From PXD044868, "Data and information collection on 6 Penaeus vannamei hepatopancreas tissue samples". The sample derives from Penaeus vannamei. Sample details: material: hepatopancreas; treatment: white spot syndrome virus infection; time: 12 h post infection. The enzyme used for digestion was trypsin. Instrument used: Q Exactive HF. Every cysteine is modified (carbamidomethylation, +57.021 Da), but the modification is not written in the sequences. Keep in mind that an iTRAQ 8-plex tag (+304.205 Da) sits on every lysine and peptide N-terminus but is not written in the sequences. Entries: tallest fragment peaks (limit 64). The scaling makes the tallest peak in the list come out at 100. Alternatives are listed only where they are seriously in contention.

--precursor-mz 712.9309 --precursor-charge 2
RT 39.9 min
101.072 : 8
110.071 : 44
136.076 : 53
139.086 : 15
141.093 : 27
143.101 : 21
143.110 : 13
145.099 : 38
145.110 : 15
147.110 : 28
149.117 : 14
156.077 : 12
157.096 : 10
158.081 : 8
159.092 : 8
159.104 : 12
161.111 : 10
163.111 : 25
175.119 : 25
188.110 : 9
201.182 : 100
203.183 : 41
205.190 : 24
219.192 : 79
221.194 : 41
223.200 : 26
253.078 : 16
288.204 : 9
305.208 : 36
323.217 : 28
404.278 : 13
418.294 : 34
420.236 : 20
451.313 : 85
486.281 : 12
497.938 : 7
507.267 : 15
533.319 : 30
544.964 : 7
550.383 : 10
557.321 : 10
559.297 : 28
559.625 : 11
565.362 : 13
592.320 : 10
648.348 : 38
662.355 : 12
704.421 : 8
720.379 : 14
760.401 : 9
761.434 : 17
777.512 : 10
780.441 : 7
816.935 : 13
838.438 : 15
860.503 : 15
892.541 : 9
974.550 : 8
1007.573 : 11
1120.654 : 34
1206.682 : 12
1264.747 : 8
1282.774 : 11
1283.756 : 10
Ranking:
1. LDDLVNK, probability 99%
Protein: Synaptobrevin YKT6-like protein (C7M84_020004, A0A423UBE9)
Protein positions: 189-195
Protein's organism: Penaeus vannamei
Order not fixed by the main ion series: none
Peak assignments: 418.29 b1 | 451.31 y1 | 533.32 b2 | 565.36 y2 | 648.35 b3 | 704.42 parent-NH3++ | 761.43 b4 | 777.51 y4 | 860.50 b5 | 892.54 y5 | 974.55 b6 | 1007.57 y6